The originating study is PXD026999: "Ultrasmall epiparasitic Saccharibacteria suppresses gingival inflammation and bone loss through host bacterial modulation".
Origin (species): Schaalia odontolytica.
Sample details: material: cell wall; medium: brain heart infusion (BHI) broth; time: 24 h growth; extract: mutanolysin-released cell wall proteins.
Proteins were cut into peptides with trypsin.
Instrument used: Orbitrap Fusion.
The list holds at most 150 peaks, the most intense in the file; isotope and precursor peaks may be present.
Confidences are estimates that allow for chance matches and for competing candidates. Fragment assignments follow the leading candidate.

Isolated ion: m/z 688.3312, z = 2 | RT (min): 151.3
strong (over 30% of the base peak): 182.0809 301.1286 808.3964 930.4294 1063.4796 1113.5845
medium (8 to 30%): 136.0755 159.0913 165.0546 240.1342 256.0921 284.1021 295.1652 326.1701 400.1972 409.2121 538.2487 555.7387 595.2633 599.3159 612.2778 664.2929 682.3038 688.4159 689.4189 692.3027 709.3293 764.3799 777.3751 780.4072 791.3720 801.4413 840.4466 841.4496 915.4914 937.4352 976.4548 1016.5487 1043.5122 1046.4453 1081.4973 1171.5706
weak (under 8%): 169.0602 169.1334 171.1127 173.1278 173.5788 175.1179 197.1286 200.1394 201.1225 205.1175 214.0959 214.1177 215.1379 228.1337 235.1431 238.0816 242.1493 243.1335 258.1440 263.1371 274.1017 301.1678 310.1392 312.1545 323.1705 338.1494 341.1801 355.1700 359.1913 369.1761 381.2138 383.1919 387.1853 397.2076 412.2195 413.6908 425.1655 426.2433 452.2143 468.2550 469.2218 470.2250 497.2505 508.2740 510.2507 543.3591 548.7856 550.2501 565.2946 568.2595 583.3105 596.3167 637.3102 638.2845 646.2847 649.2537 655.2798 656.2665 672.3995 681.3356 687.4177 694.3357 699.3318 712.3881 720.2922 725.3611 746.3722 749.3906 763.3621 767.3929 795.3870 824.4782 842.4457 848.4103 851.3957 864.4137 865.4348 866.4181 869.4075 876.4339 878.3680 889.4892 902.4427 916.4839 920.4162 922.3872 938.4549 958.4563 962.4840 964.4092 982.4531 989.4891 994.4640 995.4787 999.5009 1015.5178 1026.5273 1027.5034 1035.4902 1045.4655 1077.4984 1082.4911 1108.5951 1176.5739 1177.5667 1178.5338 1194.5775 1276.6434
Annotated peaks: 182.0809 = y1 +Y, 295.1652 = y2 +L, 568.2595 = y5 +EGS, 764.3799 = y7 +PV, 976.4548 = y9 +PD, 301.1286 = b2 +WN, 400.1972 = b3 +V, 497.2505 = b4 +P, 612.2778 = b5 +D, 709.3293 = b6 +P, 808.3964 = b7 +V, 937.4352 = b8 +E, 994.4640 = b9 +G, 1081.4973 = b10 +S, 1194.5775 = b11 +L, 550.2501 = y5-H2O, 746.3722 = y7-H2O, 958.4563 = y9-H2O, 1171.5706 = y11-H2O, 284.1021 = b2-NH3, 692.3027 = b6-NH3, 791.3720 = b7-NH3, 920.4162 = b8-NH3, 1063.4796 = b10-H2O, 1176.5739 = b11-H2O, 681.3356 = a6, 780.4072 = a7, 169.1334 = internal VP-CO, 173.1278 = internal SL-CO, 197.1286 = internal VP, 201.1225 = internal SL, 214.1177 = internal NV, 240.1342 = internal GSL-H2O, 256.0921 = internal EGS-H2O, 258.1440 = internal GSL, 274.1017 = internal EGS, 310.1392 = internal PDP, 312.1545 = internal VPD, 326.1701 = internal PVE, 383.1919 = internal PVEG, 387.1853 = internal EGSL, 470.2250 = internal PVEGS, 538.2487 = internal PDPVE, 583.3105 = internal PVEGSL, 136.0755 = immonium Y, 159.0913 = immonium W, 1082.4911 = b10 13C
First choice: WNVPDPVEGSLY - near certain
Share of listed intensity explained: 46%
Cleavages seen: 10 of 11
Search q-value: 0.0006
Precursor neutral mass: 1374.648 Da
Specificity: one end was not made by the enzyme
Order not fixed by the main ion series: W1-N2